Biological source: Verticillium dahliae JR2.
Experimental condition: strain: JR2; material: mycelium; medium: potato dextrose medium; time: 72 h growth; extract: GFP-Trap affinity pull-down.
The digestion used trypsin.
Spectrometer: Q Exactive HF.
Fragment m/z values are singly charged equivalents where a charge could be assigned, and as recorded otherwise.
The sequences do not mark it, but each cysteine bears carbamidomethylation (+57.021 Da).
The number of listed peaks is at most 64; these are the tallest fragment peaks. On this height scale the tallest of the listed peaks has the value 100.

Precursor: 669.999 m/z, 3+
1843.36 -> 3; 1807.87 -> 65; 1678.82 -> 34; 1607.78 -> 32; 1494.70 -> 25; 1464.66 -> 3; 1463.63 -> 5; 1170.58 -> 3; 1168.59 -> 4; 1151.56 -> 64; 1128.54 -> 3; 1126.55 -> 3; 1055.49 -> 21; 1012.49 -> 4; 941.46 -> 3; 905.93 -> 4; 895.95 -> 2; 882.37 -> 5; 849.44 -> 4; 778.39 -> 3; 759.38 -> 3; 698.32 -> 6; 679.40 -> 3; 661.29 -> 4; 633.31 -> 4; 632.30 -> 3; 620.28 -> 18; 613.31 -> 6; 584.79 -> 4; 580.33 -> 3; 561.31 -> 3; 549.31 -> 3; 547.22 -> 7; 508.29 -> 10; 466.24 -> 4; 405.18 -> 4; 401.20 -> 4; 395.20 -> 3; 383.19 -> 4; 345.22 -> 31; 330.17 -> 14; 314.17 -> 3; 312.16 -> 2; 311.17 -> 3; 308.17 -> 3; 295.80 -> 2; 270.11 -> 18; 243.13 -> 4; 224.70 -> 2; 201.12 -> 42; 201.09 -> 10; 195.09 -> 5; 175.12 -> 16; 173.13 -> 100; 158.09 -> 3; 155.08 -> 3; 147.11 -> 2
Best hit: SLEALVEDIRFDCDVAR (confident, 99%)
Mods: only the fixed ones | Molecular formula: C85H138N24O30S | Explained intensity: 74% | Bonds covered: 10 of 16 | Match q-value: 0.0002 | Observed mass: 2006.975 Da | Stretches of unproven order: S1-L2, E7-D8, I9-R10, F11-D12, C13-D14, V15-A16
Marked peaks:
ion	m/z
y1	175.12
y3	345.22
y5	620.28
y7	882.37
y9	1151.56
y11 2+	698.32
y12	1494.70
y13	1607.78
y14	1678.82
y15	1807.87
b2	201.12
b3	330.17
b4	401.20
y1-NH3	158.09
b3-H2O	312.16
b4-H2O	383.19
a2	173.13
internal EA	201.09
internal LE	243.13
internal LEA	314.17